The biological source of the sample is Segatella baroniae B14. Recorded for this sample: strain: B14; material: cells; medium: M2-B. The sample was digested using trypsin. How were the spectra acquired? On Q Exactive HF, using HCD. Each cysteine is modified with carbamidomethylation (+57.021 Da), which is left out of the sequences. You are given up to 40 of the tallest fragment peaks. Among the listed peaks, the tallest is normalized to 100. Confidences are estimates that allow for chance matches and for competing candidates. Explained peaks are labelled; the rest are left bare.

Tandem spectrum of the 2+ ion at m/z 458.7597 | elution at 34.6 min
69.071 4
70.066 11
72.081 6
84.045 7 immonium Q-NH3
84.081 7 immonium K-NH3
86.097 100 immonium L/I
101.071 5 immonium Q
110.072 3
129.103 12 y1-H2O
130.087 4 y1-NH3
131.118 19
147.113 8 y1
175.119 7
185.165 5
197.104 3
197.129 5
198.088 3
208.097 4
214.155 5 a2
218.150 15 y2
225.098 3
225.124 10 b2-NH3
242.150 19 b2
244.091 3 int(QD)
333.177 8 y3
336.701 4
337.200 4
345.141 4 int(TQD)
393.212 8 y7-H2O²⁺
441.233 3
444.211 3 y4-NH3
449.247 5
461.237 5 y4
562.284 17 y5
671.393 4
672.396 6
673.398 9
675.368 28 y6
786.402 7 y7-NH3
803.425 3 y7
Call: IQLTQDAK
Conf.: 99%
PTMs: none; Calculated monoisotopic mass: 915.5025 Da; Precursor mass error: +2.5 ppm; Backbone bonds with an ion: 7 of 7; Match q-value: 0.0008; Observed mass: 915.505 Da; Order taken from the database: none